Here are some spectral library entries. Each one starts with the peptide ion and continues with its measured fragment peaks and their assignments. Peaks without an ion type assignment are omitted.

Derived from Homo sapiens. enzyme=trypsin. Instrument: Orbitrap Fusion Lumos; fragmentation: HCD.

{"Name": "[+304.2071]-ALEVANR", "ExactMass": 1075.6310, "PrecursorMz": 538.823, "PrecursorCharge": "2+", "peak_list": [[112.09, 4.1, "immonium R-NH3"], [158.09, 22.6, "y_1-NH3"], [175.12, 47.2, "y_1"], [305.21, 12.0, "cleaved tag"], [342.20, 4.0, "int. LEV"], [343.17, 12.6, "y_3-NH3"], [360.20, 9.7, "y_3"], [376.25, 30.0, "b_1"], [442.24, 5.4, "y_4-NH3"], [459.27, 65.3, "y_4"], [489.34, 27.3, "b_2"], [529.82, 9.4, "parent-H2O++"], [530.31, 5.3, "parent-NH3++"], [588.31, 10.3, "y_5"], [590.38, 8.2, "a_3"], [618.38, 100.0, "b_3"], [689.45, 5.4, "a_4"], [701.39, 23.5, "y_6"], [717.45, 47.8, "b_4"]]}
How sure: 95%

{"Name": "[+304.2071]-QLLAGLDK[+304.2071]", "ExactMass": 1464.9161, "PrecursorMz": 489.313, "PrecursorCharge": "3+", "peak_list": [[305.21, 17.6, "cleaved tag"], [433.27, 58.5, "b_1"], [451.32, 56.5, "y_1"], [518.36, 10.6, "a_2"], [546.36, 82.4, "b_2"], [566.35, 100.0, "y_2"], [659.44, 34.2, "b_3"], [730.48, 14.8, "b_4"], [736.45, 14.8, "y_4"], [787.50, 33.7, "b_5"], [807.49, 10.5, "y_5"]]}
How sure: 99%

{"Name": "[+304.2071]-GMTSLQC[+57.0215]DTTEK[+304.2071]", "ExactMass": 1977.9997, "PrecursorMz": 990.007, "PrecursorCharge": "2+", "peak_list": [[305.21, 29.1, "cleaved tag"], [362.24, 33.2, "b_1"], [451.32, 90.5, "y_1"], [465.28, 11.8, "a_2"], [493.28, 43.3, "b_2"], [580.36, 34.6, "y_2"], [594.32, 39.4, "b_3"], [653.36, 9.1, "a_4"], [663.34, 11.8, "b_4-H2O"], [681.36, 49.1, "b_4"], [681.41, 33.7, "y_3"], [764.45, 10.5, "y_4-H2O"], [766.44, 17.2, "a_5"], [776.43, 14.0, "b_5-H2O"], [782.46, 98.0, "y_4"], [794.44, 56.8, "b_5"], [894.51, 9.8, "a_6"], [897.49, 32.1, "y_5"], [922.50, 66.7, "b_6"], [981.00, 40.6, "parent-H2O++"], [1054.53, 12.7, "a_7"], [1057.51, 69.1, "y_6"], [1082.53, 22.6, "b_7"], [1167.56, 9.7, "y_7-H2O"], [1168.55, 21.9, "y_7-NH3"], [1185.57, 47.5, "y_7"], [1197.56, 100.0, "b_8"], [1298.66, 16.4, "y_8"], [1381.63, 9.3, "b_10-H2O"], [1385.69, 36.6, "y_9"], [1399.65, 29.8, "b_10"], [1486.74, 26.7, "y_10"], [1528.69, 30.8, "b_11"], [1617.77, 15.1, "y_11"]]}
How sure: 99%